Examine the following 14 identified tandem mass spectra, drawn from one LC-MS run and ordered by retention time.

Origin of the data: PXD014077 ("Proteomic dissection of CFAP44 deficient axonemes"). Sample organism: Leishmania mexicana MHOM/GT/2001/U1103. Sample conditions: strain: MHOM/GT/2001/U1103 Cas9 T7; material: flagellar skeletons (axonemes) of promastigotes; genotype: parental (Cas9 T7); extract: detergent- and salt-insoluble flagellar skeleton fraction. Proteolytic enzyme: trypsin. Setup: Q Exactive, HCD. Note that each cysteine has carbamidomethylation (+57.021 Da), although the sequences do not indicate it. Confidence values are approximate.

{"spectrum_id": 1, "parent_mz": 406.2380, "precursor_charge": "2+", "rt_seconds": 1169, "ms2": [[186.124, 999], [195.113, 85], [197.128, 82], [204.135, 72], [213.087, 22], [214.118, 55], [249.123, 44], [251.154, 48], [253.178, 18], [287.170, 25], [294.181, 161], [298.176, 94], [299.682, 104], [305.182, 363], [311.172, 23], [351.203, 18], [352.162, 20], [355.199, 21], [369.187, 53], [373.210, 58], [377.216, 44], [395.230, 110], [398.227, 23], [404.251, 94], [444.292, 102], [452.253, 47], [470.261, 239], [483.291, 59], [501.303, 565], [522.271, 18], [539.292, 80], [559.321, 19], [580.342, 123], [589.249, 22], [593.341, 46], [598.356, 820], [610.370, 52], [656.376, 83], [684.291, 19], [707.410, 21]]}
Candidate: NVPPVTGK (confident)
Fragment assignments:
- 186.124: a2
- 195.113: internal PP
- 197.128: internal VP
- 204.135: y2
- 214.118: b2
- 251.154: y5^2+
- 287.170: y3-H2O
- 294.181: internal VPP
- 298.176: internal PVT
- 299.682: y6^2+
- 305.182: y3
- 311.172: b3
- 355.199: internal PVTG
- 395.230: internal PPVT
- 404.251: y4
- 452.253: internal PPVTG
- 483.291: y5-H2O
- 501.303: y5
- 580.342: y6-H2O
- 598.356: y6

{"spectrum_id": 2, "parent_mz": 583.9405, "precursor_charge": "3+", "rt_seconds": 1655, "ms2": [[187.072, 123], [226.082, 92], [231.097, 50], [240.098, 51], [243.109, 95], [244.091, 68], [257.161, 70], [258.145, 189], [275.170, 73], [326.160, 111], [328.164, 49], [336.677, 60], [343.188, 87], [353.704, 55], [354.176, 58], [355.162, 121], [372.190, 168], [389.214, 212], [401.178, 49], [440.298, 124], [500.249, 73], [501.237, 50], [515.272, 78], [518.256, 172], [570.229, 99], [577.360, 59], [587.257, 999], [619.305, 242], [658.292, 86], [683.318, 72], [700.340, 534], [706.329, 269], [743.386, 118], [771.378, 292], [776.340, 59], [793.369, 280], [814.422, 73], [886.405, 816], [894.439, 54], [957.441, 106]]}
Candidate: WREDLADASSTENQK (confident)
Fragment assignments:
- 187.072: internal AD
- 226.082: internal EN-H2O
- 231.097: internal TE
- 243.109: internal NQ
- 244.091: internal EN
- 257.161: y2-H2O
- 258.145: y2-NH3
- 275.170: y2
- 326.160: b2-NH3
- 343.188: b2
- 372.190: y3-NH3
- 389.214: y3
- 401.178: internal RED
- 500.249: y4-H2O
- 518.256: y4
- 570.229: b4-NH3
- 587.257: b4
- 619.305: y5
- 683.318: b5-NH3
- 700.340: b5
- 706.329: y6
- 743.386: a6
- 771.378: b6
- 776.340: y7-NH3
- 793.369: y7
- 886.405: b7
- 957.441: b8

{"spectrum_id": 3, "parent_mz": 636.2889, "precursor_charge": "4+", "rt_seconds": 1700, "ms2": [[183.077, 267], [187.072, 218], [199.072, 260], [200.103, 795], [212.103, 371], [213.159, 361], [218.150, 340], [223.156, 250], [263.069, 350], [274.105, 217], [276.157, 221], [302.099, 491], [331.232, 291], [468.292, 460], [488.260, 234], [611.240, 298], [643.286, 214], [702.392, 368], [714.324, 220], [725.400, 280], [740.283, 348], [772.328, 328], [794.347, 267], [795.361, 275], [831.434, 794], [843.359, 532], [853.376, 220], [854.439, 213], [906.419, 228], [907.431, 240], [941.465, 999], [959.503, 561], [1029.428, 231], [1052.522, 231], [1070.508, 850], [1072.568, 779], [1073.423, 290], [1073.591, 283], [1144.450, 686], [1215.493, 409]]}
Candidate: ASADDAEDGRDGAAAVESEQEHIAK (fairly confident)
Fragment assignments:
- 200.103: internal GAA
- 212.103: b3-H2O
- 218.150: y2
- 274.105: internal SAD
- 302.099: internal ADD
- 331.232: y3
- 468.292: y4
- 725.400: y6
- 795.361: y23^3+
- 854.439: y7
- 941.465: y8
- 1029.428: b21-NH3^2+
- 1070.508: y9

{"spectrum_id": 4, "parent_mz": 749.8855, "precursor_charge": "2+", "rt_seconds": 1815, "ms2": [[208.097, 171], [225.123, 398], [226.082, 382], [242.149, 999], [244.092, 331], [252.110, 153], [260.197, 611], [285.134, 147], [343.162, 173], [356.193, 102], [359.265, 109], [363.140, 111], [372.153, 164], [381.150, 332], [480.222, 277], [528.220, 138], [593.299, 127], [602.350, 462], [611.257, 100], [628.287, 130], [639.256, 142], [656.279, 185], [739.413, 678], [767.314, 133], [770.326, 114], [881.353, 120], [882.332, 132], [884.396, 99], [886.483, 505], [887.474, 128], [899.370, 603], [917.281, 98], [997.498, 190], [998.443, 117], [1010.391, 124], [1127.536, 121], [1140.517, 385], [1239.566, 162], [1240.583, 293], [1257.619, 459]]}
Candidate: LQNEQFHNEVLK (confident)
Fragment assignments:
- 225.123: b2-NH3
- 226.082: internal NE-H2O
- 242.149: b2
- 244.092: internal NE
- 252.110: internal HN
- 260.197: y2
- 285.134: internal FH
- 343.162: internal NEV
- 356.193: b3
- 359.265: y3
- 363.140: internal HNE-H2O
- 372.153: internal QNE
- 381.150: internal HNE
- 480.222: internal HNEV
- 528.220: internal FHNE
- 602.350: y5
- 739.413: y6
- 886.483: y7
- 1239.566: b10
- 1240.583: y10-NH3
- 1257.619: y10

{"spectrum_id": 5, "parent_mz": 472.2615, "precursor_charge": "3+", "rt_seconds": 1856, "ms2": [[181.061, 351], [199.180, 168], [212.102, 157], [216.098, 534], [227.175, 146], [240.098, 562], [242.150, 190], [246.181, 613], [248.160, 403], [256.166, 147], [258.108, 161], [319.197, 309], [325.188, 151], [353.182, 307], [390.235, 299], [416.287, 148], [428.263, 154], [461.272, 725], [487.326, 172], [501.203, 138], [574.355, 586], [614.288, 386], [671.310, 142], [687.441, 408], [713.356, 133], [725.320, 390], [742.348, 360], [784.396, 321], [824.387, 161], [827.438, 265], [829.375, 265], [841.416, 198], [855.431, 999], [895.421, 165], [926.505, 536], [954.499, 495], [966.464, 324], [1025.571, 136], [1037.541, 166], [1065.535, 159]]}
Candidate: SQLNRDDVAAVVK (fairly confident)
Fragment assignments:
- 216.098: b2
- 246.181: y2
- 416.287: y4
- 487.326: y5
- 829.375: b7
Likely co-fragmented peptide: EQLLAAATK, 2+, precursor 472.78. Ions: y2 248.160, b2 258.108, y3 319.197, y4 390.235, y5 461.272, y6 574.355, y7 687.441

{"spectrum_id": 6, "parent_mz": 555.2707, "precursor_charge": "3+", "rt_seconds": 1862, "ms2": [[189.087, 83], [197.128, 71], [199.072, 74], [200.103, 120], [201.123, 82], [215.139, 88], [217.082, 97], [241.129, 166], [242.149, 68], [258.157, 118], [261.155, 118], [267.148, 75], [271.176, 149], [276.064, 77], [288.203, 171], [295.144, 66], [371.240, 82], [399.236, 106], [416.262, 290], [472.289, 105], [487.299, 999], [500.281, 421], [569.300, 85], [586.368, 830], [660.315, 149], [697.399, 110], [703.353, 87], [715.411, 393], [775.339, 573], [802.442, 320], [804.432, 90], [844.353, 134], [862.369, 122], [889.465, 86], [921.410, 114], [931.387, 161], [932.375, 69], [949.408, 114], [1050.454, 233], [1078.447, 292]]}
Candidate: TRLECDSSEVAQLR (fairly confident)
Fragment assignments:
- 189.087: internal SE-CO
- 199.072: internal SE-H2O
- 200.103: internal AQ
- 217.082: internal SE
- 241.129: b2-NH3
- 242.149: internal QL
- 258.157: b2
- 271.176: y2-NH3
- 276.064: internal CD
- 288.203: y2
- 371.240: b3
- 399.236: y3-NH3
- 416.262: y3
- 472.289: a4
- 487.299: y4
- 500.281: b4
- 586.368: y5
- 660.315: b5
- 697.399: y6-H2O
- 715.411: y6
- 775.339: b6
- 802.442: y7
- 844.353: b7-H2O
- 862.369: b7
- 889.465: y8
- 921.410: a8
- 931.387: b8-H2O
- 932.375: b8-NH3
- 949.408: b8
- 1050.454: a9
- 1078.447: b9

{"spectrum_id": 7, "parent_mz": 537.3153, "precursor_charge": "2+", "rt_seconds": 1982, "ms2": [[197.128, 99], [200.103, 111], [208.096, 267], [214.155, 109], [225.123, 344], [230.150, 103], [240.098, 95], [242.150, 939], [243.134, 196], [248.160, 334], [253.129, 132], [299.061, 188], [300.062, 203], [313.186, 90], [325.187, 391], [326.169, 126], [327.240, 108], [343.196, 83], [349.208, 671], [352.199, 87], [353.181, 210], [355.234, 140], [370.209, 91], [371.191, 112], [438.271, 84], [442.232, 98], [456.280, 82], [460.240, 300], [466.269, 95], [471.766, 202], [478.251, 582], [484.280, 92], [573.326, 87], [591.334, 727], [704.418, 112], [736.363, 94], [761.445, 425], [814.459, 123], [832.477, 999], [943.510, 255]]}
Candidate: IQAGIIETTK (confident)
Fragment assignments:
- 200.103: internal QA
- 214.155: a2
- 225.123: b2-NH3
- 230.150: y2-H2O
- 242.150: b2
- 243.134: internal IE
- 248.160: y2
- 313.186: b3
- 349.208: y3
- 352.199: b4-H2O
- 353.181: b4-NH3
- 355.234: internal AGII
- 370.209: b4
- 460.240: y4-H2O
- 466.269: b5-NH3
- 471.766: y9-H2O^2+
- 478.251: y4
- 573.326: y5-H2O
- 591.334: y5
- 704.418: y6
- 761.445: y7
- 814.459: y8-H2O
- 832.477: y8
- 943.510: y9-NH3

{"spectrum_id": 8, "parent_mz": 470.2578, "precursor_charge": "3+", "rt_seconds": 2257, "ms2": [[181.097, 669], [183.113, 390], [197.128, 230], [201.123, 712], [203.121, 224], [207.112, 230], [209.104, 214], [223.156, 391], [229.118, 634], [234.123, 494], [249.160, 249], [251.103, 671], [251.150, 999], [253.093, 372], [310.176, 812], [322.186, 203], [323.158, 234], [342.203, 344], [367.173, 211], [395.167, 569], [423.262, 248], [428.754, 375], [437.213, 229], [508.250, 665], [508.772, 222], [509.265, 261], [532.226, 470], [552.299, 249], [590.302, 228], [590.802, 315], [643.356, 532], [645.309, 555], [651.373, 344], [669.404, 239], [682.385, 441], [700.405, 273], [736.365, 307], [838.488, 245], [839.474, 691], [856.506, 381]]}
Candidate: LHAADHLVELYK (confident)
Fragment assignments:
- 223.156: a2
- 251.150: b2
- 310.176: y2
- 322.186: b3
- 323.158: b6^2+
- 342.203: internal LVE
- 395.167: internal HAAD
- 423.262: y3
- 437.213: internal ADHL
- 508.250: b5
- 508.772: y8^2+
- 552.299: y4
- 645.309: b6
- 651.373: y5

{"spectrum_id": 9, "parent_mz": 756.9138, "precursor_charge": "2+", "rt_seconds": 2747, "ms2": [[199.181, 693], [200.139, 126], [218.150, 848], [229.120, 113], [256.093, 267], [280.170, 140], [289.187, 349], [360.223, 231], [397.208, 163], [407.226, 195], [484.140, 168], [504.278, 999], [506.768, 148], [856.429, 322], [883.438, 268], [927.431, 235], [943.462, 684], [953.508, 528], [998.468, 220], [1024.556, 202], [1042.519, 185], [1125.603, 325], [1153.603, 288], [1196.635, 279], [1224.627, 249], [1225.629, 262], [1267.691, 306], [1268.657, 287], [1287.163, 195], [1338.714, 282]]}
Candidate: LIDGWRDSPIAAAK (fairly confident)
Fragment assignments:
- 199.181: a2
- 200.139: y2-H2O
- 218.150: y2
- 229.120: internal ID
- 289.187: y3
- 360.223: y4
- 856.429: b7
- 943.462: b8
- 1125.603: a10
- 1153.603: b10
- 1196.635: a11
- 1224.627: b11
- 1225.629: b11 isotope

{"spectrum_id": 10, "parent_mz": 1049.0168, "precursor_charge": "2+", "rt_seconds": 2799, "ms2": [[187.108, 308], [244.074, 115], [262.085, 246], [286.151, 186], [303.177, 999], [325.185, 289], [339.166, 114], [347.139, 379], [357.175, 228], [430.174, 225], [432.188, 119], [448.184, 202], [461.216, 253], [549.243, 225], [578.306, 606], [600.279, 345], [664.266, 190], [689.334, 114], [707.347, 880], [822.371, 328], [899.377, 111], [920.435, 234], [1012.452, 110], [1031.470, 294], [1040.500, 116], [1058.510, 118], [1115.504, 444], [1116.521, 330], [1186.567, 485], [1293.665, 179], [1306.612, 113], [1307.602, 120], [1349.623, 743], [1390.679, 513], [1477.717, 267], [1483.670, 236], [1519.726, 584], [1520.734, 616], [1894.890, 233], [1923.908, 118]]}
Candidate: SVCTLGIYAGPRDEFQQR (fairly confident)
Fragment assignments:
- 187.108: b2
- 244.074: internal CT-H2O
- 262.085: internal CT
- 286.151: y2-NH3
- 303.177: y2
- 347.139: b3
- 430.174: b4-H2O
- 432.188: internal CTLG
- 448.184: b4
- 578.306: y4
- 600.279: b6-H2O
- 689.334: y5-H2O
- 707.347: y5
- 822.371: y6
- 1040.500: parent-NH3^2+
- 1058.510: y8-NH3
- 1186.567: y10-NH3
- 1349.623: y11-NH3
- 1390.679: b13
- 1519.726: b14
- 1520.734: b14 isotope

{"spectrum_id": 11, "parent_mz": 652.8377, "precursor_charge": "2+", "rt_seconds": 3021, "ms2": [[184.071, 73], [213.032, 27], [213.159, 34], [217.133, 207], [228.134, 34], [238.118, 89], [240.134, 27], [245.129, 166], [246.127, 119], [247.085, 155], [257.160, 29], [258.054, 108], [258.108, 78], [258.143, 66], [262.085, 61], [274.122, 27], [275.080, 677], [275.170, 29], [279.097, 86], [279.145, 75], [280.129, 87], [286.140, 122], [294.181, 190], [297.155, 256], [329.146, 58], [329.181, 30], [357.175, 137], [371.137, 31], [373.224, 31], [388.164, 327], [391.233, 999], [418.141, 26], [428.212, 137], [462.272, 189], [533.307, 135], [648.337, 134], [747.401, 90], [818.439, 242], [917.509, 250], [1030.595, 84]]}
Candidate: NCIVAVDAAPFK (confident)
Fragment assignments:
- 213.159: internal IV
- 217.133: internal PF-CO
- 240.134: internal AAP
- 245.129: internal PF
- 246.127: internal CI-CO
- 247.085: a2
- 258.054: b2-NH3
- 258.108: internal DAA
- 274.122: internal CI
- 275.080: b2
- 286.140: internal AVD
- 294.181: y2
- 357.175: internal AVDA
- 371.137: b3-NH3
- 373.224: y3-H2O
- 388.164: b3
- 391.233: y3
- 462.272: y4
- 533.307: y5
- 648.337: y6
- 747.401: y7
- 818.439: y8
- 917.509: y9
- 1030.595: y10

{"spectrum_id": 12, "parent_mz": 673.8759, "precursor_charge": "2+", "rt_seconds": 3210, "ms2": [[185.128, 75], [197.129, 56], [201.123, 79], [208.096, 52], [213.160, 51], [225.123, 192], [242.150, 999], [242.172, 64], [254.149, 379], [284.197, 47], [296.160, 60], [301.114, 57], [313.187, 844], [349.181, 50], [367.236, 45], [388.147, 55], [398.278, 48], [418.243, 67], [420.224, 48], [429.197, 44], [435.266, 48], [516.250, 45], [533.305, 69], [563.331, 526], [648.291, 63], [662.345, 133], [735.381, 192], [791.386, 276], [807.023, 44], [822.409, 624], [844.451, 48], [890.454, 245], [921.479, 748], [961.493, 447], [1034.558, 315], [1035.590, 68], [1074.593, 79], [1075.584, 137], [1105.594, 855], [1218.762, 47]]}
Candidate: LQAIVSGDQFLR (confident)
Fragment assignments:
- 185.128: internal AI
- 213.160: internal IV
- 225.123: b2-NH3
- 242.150: b2
- 284.197: internal AIV
- 296.160: b3-NH3
- 301.114: internal GDQ
- 313.187: b3
- 388.147: internal SGDQ
- 418.243: y3-NH3
- 435.266: y3
- 563.331: y4
- 735.381: y6
- 822.409: y7
- 921.479: y8
- 1034.558: y9
- 1105.594: y10

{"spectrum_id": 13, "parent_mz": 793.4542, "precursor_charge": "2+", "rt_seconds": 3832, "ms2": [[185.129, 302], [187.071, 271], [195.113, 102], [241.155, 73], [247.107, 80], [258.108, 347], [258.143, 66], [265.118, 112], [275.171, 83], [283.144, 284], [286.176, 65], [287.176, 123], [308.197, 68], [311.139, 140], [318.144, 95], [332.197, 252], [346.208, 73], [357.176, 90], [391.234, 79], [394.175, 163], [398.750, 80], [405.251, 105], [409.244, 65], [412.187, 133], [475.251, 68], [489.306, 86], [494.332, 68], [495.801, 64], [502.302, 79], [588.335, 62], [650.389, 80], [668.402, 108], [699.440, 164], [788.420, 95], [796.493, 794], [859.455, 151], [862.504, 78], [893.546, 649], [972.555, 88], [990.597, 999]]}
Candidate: ALFYTPPPPITLQK (confident)
Fragment assignments:
- 185.129: b2
- 195.113: internal PP
- 247.107: internal YT-H2O
- 258.143: y2-NH3
- 265.118: internal YT
- 275.171: y2
- 283.144: internal FY-CO
- 308.197: internal PPI
- 311.139: internal FY
- 332.197: b3
- 394.175: internal FYT-H2O
- 398.750: y7^2+
- 405.251: internal PPPI
- 409.244: internal PPIT
- 412.187: internal FYT
- 489.306: y4
- 495.801: y9^2+
- 502.302: internal PPPPI
- 650.389: internal PPITLQ
- 699.440: y6
- 796.493: y7
- 893.546: y8
- 990.597: y9
Likely co-fragmented peptide: DAAVEQLAAELEAQK, 2+, precursor 793.41. Ions: b2 187.071, b3 258.108, y3 346.208, b4 357.176, y4 475.251, y5 588.335, y7 788.420, y8 859.455

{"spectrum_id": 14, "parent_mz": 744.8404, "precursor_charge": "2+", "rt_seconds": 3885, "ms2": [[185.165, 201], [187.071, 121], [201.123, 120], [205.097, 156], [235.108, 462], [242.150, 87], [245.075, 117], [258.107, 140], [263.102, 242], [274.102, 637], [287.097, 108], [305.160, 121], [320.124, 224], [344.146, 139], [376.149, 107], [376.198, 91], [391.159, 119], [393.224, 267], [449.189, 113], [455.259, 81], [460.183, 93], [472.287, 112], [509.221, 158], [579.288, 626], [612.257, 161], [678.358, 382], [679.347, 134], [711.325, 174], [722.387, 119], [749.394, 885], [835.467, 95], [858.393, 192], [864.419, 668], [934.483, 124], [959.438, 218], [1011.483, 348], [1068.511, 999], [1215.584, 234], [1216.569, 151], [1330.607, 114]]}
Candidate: SADFGFDAVGEAFR (confident)
Fragment assignments:
- 187.071: internal AD
- 205.097: internal FG
- 235.108: internal DF-CO
- 258.107: internal GEA
- 263.102: internal DF
- 274.102: b3
- 305.160: y2-NH3
- 320.124: internal DFG
- 376.198: y3-NH3
- 391.159: internal ADFG
- 393.224: y3
- 460.183: b5-H2O
- 579.288: y5
- 678.358: y6
- 749.394: y7
- 864.419: y8
- 1011.483: y9
- 1068.511: y10
- 1215.584: y11
- 1330.607: y12